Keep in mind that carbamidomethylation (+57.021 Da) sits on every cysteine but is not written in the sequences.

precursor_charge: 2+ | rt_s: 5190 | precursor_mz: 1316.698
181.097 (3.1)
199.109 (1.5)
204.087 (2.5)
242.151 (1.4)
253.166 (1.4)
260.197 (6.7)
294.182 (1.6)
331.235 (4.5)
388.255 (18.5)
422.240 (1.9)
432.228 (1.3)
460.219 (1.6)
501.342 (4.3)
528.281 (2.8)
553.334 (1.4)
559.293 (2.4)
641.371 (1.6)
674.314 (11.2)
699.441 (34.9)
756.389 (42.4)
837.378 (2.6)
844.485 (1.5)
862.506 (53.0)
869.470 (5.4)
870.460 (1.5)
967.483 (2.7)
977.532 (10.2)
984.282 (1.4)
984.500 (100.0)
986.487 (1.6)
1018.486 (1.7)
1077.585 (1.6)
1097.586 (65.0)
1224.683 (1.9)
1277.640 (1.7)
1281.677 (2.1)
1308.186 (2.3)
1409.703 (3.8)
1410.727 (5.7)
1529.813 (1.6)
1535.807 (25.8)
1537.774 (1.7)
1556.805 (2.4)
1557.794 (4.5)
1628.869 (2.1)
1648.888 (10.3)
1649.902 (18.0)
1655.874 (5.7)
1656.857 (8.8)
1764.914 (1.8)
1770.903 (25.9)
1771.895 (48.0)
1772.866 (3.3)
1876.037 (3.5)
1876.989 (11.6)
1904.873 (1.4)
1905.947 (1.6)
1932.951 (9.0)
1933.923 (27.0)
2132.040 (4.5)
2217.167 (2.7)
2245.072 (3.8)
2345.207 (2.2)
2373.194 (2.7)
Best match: IREELDLDIPSGAFVDYPTIGALK
Posterior probability: 0.99
Alternatives: none in contention
Mods: none; Molecular formula: C120H190N28O38; Share of listed intensity explained: 87%; Bonds covered: 16 of 23; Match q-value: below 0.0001
Fragment annotation: 984.500 (b8), 1097.586 (b9), 862.506 (y8), 1771.895 (b16 isotope), 756.389 (b6), 699.441 (y7), 1933.923 (b17), 1770.903 (b16), 1535.807 (y15), 388.255 (y4), 1649.902 (y16 isotope), 1876.989 (y18), 1648.888 (y16), 977.532 (y9), 260.197 (y2), 1655.874 (b15), 869.470 (b7), 331.235 (y3), 2132.040 (b19), 501.342 (y5), 1409.703 (b13), 181.097 (int PT-H2O), 528.281 (b4), 2373.194 (b22), 967.483 (b17++), 2217.167 (y21-NH3), 1556.805 (b14), 1308.186 (precursor-NH3++), 2345.207 (y22-H2O), 1281.677 (b11), 641.371 (b5), 460.219 (int PSGAF), 199.109 (int PT), 844.485 (y8-H2O), 253.166 (b2-NH3), 553.334 (int PTIGAL), 242.151 (int IGA)

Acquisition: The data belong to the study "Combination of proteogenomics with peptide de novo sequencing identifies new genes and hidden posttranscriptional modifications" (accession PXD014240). Organism of origin: Sordaria macrospora. Sample details: strain: R19027 (wild type); genotype: wild type; genome: PRJNA391581; material: mycelium; time: 7 days; medium: BMM liquid medium; method: trypsin digestion, pH 8. The digesting enzyme was trypsin.